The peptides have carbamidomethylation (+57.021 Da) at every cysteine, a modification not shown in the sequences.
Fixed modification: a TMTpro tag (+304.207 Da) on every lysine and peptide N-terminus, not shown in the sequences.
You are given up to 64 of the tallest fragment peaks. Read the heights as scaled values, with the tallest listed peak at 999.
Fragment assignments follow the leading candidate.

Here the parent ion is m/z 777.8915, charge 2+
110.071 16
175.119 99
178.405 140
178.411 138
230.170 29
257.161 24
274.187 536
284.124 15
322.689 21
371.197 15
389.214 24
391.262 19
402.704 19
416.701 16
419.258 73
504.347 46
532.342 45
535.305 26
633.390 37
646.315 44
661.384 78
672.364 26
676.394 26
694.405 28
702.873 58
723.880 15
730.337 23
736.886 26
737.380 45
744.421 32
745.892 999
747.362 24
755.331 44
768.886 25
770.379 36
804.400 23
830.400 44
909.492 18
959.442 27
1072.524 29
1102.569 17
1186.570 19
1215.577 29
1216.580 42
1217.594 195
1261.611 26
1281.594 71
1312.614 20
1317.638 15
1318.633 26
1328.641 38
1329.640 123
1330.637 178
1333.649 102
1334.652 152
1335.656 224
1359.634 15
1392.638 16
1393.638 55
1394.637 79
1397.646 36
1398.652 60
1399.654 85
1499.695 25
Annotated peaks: 175.119 y1, 257.161 y2-NH3, 274.187 y2, 389.214 y3, 391.262 a1, 419.258 b1, 504.347 a2, 532.342 b2, 633.390 a3, 646.315 y5, 661.384 b3, 730.337 y6-NH3, 744.421 b4-CH4SO, 745.892 parent-CH4SO^2+, 747.362 y6, 768.886 parent-H2O^2+, 830.400 y7-CH4SO, 959.442 y8-CH4SO, 1072.524 y9-CH4SO, 1102.569 b7-CH4SO, 1217.594 b8-CH4SO, 1281.594 b8
Possible sequences:
- NIEM[Oxidation]TQEDVR | very strong
Mods: oxidation on M4
Theoretical neutral mass: 1553.7680 Da
Explained intensity: 54%
Cleavages seen: 8 of 9
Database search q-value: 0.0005
Source protein: U5 small nuclear ribonucleoprotein 200 kDa helicase (SNRNP200, O75643)
Position in protein: 638-647
Species: Homo sapiens
Precursor neutral mass: 1553.768 Da

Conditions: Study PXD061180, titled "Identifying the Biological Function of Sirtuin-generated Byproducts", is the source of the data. The sample was sourced from Homo sapiens. Sample conditions: strain: HCT116; material: cell lysate; extract: soluble fraction after 48-58 °C heat gradient; multiplexed treatments: water control, O-acetyl-ADP-ribose, ADP-ribose, nicotinamide, NAD, AMP (1 mM each). The proteins were cleaved with trypsin. Which instrument and fragmentation? Orbitrap Fusion Lumos and HCD.